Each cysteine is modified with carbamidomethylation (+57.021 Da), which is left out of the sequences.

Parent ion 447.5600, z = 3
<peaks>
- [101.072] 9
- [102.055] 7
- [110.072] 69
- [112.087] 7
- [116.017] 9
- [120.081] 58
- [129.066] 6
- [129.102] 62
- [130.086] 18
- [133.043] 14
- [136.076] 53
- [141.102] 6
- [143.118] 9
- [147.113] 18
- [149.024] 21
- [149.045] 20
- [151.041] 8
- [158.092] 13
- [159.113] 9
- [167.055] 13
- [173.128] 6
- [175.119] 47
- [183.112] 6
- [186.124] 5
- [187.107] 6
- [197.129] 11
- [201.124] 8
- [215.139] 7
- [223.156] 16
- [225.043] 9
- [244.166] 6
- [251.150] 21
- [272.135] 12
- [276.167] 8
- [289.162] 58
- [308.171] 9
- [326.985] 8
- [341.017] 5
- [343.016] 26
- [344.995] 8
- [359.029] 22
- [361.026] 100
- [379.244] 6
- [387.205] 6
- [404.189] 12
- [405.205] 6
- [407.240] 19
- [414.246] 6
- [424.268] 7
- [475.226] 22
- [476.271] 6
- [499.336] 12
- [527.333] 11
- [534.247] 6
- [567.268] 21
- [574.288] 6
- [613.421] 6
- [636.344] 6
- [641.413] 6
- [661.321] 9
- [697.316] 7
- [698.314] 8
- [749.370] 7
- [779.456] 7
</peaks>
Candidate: HLGVCISVAN[Deamidated]NR
Probability: 45%
Alternative assignments: HIGVCISVAN[Deamidated]NR (45%)
I/L variants: identical fragment masses.
Neutral mass: 1339.658 Da
Fragment annotation (first sequence): 110.07 = H immonium; 289.16 = y2; 175.12 = y1; 475.23 = y4; 567.27 = b5; 251.15 = b2; 407.24 = b4; 223.16 = a2; 133.04 = C(cam) immonium; 158.09 = y1-NH3; 272.14 = y2-NH3; 404.19 = y3; 661.32 = y6; 308.17 = b3; 749.37 = b7-H2O; 112.09 = R-NH3 immonium; 574.29 = y5; 379.24 = a4

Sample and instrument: Taxonomy: Homo sapiens. Experimental condition: material: primary fibroblasts; treatment: untreated control; extract: cytoplasmic fraction; method: LC-MS/MS data-dependent, Q Exactive, label-free. Proteins were cut into peptides with trypsin. Fragmentation was done with HCD.